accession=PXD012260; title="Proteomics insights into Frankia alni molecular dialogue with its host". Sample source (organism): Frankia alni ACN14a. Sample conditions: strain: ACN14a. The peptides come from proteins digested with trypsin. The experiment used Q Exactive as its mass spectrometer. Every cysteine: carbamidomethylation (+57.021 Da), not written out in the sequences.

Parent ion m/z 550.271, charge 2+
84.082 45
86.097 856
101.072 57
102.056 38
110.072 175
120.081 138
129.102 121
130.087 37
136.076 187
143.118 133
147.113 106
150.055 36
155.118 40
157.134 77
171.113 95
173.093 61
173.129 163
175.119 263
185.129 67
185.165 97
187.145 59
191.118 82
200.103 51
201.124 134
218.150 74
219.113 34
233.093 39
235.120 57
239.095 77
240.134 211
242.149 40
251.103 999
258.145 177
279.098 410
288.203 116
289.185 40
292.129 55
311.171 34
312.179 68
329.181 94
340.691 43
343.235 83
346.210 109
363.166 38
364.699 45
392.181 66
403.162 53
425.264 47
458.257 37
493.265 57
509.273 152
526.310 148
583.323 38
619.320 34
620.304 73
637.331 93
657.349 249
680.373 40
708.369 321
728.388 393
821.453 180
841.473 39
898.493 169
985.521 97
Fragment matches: y1 +K 147.11; y2 +A 218.15; y3 +A 289.19; y4 +G 346.21; y5 +Y 509.27; y6 +Q 637.33; y7 +A 708.37; y8 +L 821.45; b2 +DY 279.10; b3 +L 392.18; y1-H2O 129.10; y1-NH3 130.09; y2-NH3 201.12; y4-NH3 329.18; y6-NH3 620.30; a2 251.10; int. LA-CO 157.13; int. LA 185.13; int. AQ 200.10; int. QY 292.13; int. AQY 363.17; immonium K-NH3 84.08; immonium L/I 86.10; immonium Q 101.07; immonium Y 136.08
Potential peptides:
1) DYLAQYGAAK (confidence 90%)
Mods: none
Theoretical neutral mass: 1098.5346 Da
Backbone bonds with an ion: 8 of 9
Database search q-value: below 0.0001
Source protein: Electron transfer flavoprotein alpha-subunit (Alpha-ETF) (Electron transfer flavoprotein large subunit) (ETFLS) (FRAAL5877, Q0RDG7)
Protein's organism: Frankia alni
Looks chimeric with: LSGLAMTLHR [z=2] - y1 175.12; b3 258.15; y2 312.18; y3 425.26; y4 526.31; y5 657.35; y6 728.39; y7 841.47; y8 898.49; y9 985.52